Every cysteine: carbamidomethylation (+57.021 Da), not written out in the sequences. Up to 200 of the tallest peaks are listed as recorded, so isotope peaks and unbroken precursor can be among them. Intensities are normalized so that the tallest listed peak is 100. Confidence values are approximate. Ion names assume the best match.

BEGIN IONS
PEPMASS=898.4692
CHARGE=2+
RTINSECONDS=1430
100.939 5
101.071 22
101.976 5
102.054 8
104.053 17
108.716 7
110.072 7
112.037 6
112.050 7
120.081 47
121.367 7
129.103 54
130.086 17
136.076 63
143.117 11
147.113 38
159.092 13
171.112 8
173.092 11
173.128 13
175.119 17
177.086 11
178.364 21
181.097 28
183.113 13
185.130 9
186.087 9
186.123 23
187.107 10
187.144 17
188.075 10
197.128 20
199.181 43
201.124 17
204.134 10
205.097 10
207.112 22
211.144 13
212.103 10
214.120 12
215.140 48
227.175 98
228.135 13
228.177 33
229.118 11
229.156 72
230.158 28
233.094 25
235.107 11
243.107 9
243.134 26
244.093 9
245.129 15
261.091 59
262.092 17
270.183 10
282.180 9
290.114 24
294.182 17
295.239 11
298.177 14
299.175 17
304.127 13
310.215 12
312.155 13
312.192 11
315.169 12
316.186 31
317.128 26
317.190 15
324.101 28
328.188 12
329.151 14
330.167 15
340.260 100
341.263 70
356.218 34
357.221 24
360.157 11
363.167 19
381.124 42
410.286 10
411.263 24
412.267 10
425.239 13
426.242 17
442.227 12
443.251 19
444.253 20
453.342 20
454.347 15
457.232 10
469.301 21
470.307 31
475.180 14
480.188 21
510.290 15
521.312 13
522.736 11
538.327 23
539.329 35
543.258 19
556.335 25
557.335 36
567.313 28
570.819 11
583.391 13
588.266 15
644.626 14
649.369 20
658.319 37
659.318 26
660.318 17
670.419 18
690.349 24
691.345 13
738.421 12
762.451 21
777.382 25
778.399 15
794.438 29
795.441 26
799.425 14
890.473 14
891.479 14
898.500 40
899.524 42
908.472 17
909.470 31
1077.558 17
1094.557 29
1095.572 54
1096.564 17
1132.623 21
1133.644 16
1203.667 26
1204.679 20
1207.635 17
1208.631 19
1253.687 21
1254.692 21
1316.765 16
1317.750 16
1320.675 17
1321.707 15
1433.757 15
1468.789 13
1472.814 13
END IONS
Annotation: 147.113 is y1 +K, 294.182 is y2 +F, 521.312 is y4 +NI, 649.369 is y6 +GA, 762.451 is y7 +L, 1132.623 is y11, 1203.667 is y12 +A, 1316.765 is y13 +I, 324.101 is b2 +YC, 381.124 is b3 +G, 480.188 is b4 +V, 129.103 is y1-H2O, 130.086 is y1-NH3, 102.054 is imm(E), 120.081 is imm(F), 136.076 is imm(Y), 1204.679 is y12 isotope
Candidate peptides:
1. YCGVIAGEAILGANIFK | very likely
Modified residues: only the fixed ones
Bonds covered: 10 of 16
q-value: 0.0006
Protein match: UPF0145 protein VC_A0951 (VC_A0951, Q9KKZ9)
Protein positions: 17-33
Organism: Vibrio cholerae
Neutral mass: 1794.924 Da
Likely interfering peptide: MEVDLLWNGGIGTYVK/2 at m/z 897.96, with 261.091 is b2, 360.157 is b3, 510.290 is y4, 567.313 is y5, 588.266 is b5, 794.438 is y8, 1094.557 is y10

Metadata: The sample derives from Vibrio cholerae O1 biovar El Tor str. N16961. Membrane fractions of Vibrio cholerae wild type, a glpG deletion mutant and an rssP insertion mutant were compared by label-free proteomics. The aim was to find proteins that need the rhomboid proteases GlpG or RssP for membrane localization. Conditions of this sample: strain: N16961; material: membrane fraction; fraction: gel band 10. Protease used: trypsin. Spectrometer: Orbitrap Fusion Lumos.